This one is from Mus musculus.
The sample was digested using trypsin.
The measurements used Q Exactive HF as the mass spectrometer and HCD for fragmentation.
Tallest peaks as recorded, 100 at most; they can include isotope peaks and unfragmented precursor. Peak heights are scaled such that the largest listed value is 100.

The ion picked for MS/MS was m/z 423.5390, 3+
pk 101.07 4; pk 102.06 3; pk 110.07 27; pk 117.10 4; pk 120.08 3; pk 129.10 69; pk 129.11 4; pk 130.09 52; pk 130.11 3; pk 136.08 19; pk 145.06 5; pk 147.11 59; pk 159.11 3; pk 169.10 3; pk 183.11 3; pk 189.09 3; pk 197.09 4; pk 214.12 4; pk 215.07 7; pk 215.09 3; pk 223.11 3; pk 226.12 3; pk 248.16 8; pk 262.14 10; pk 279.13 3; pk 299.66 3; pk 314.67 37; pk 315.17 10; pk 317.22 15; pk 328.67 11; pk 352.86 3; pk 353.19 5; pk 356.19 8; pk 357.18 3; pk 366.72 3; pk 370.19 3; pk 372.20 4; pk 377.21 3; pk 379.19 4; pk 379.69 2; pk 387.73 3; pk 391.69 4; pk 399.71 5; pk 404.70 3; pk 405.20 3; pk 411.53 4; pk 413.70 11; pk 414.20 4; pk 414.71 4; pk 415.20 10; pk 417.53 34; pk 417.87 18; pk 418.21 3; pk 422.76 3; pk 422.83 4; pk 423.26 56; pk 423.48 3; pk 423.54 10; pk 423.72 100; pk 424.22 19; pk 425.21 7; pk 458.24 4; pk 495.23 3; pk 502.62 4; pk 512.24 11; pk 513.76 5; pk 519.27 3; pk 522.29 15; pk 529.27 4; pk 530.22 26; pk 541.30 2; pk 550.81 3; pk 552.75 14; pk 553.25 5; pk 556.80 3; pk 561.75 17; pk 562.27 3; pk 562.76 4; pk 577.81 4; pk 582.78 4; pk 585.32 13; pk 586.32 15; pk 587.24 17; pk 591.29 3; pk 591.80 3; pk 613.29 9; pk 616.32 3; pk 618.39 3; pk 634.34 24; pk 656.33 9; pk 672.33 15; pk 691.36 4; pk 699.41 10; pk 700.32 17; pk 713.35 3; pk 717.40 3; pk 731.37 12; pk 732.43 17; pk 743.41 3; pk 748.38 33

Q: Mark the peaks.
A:
| m/z | ion |
|---|---|
| 110.07 | Imm-H |
| 120.08 | Imm-F |
| 129.10 | y1-H2O+ |
| 129.11 | Imm-R |
| 130.09 | y1-NH3+ |
| 130.11 | y1-H2O+ M+1 |
| 136.08 | Imm-Y |
| 145.06 | b2+ |
| 147.11 | y1+ |
| 262.14 | y2+ |
| 328.67 | b6++ |
| 370.19 | b7-H2O++ |
| 372.20 | b4+ |
| 379.19 | b7++ |
| 379.69 | b7++ M+1 |
| 413.70 | b8-H2O++ |
| 414.20 | b8-H2O++ M+1 |
| 417.53 | prec-H2O+++ |
| 417.87 | prec-H2O+++ M+1 |
| 418.21 | prec-H2O+++ M+2 |
| 423.54 | prec+++ |
| 425.21 | y3+ |
| 495.23 | b9-H2O++ |
| 512.24 | y4+ |
| 519.27 | b5+ |
| 552.75 | b10-H2O++ |
| 553.25 | b10-H2O++ M+1 |
| 561.75 | b10++ |
| 582.78 | y10-NH3++ |
| 591.29 | y10++ |
| 591.80 | y10++ M+1 |
| 613.29 | y5+ |
| 656.33 | b6+ |

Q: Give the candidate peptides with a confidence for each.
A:
* SGARFHTSYDK | very strong

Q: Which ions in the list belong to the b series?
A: b2, b4, b5, b6, b7 and b10.